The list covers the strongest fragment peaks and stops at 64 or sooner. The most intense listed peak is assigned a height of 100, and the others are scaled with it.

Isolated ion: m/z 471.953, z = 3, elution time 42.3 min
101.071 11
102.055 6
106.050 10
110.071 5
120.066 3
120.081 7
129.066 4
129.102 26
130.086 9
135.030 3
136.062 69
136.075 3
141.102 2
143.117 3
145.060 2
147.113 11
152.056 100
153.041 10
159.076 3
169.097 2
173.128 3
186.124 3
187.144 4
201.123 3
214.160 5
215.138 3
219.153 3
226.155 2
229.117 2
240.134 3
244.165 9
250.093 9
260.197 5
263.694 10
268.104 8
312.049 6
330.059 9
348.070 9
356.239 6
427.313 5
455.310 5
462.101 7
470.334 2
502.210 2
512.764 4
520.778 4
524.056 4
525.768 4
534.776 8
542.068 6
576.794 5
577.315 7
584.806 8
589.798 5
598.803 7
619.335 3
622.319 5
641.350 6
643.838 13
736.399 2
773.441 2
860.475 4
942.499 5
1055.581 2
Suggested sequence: ARKVVSGEDLVIK - highly likely, 90%
Theoretical neutral mass: 1412.8351 Da
Bond coverage: 8 of 12
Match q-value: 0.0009
Source protein: RNA-binding protein YlxQ (rulQ, P32729)
Protein positions: 16-28
Residues the ladder does not order: A1-K3, G7-D9
Peak identities:
| m/z | ion |
|---|---|
| 102.055 | imm E |
| 129.102 | y1-H2O |
| 130.086 | y1-NH3 |
| 147.113 | y1 |
| 219.153 | b4-H2O 2+ |
| 260.197 | y2 |
| 356.239 | b3 |
| 427.313 | a4 |
| 455.310 | b4 |
| 773.441 | y7 |
| 860.475 | y8 |
| 942.499 | b9 |
| 1055.581 | b10 |

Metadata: The sample material stems from Bacillus subtilis subsp. subtilis str. 168. The sample: strain: 168 trp+; material: cells (intracellular proteins); extract: Lys-C digest; method: Q Exactive, HCD. The data were collected using HCD fragmentation.